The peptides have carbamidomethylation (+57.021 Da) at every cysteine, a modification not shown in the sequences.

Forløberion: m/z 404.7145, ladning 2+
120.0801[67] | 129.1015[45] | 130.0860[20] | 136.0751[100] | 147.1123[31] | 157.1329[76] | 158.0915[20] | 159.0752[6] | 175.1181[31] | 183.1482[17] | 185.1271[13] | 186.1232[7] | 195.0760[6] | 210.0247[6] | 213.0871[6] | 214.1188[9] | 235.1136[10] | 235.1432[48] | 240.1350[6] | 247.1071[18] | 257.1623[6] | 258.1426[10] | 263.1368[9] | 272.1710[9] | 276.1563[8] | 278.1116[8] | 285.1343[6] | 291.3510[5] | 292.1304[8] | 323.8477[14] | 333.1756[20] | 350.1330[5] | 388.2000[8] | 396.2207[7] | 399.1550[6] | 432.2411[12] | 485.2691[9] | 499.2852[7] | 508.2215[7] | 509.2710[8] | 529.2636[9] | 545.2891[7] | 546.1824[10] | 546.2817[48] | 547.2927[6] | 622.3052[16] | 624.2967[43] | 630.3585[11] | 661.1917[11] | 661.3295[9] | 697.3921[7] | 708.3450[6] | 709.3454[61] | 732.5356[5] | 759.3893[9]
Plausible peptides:
#1 VYNVGEK, secure
Modifications: none
Precursor mass error: +2.2 ppm
Bonds covered: 6 of 6
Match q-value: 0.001
Protein match: Calponin-homology (CH) domain-containing protein (fln-1, U4PBJ9)
Protein's organism: Caenorhabditis elegans
Observed mass: 807.414 Da
Fragment assignments: 129.1015: y1-H2O, 130.0860: y1-NH3, 136.0751: immonium Y, 147.1123: y1, 235.1432: a2, 258.1426: y2-H2O, 263.1368: b2, 276.1563: y2, 333.1756: y3, 432.2411: y4, 529.2636: y5-NH3, 546.2817: y5, 709.3454: y6

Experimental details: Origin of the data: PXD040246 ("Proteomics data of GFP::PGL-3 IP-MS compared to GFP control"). The sample is from Caenorhabditis elegans. Conditions of this sample: material: embryos; treatment: heat stress (26 °C); extract: GFP-Trap immunoprecipitation. The proteins were cleaved with trypsin. The measurements used Orbitrap Exploris 480 as the mass spectrometer and HCD for fragmentation.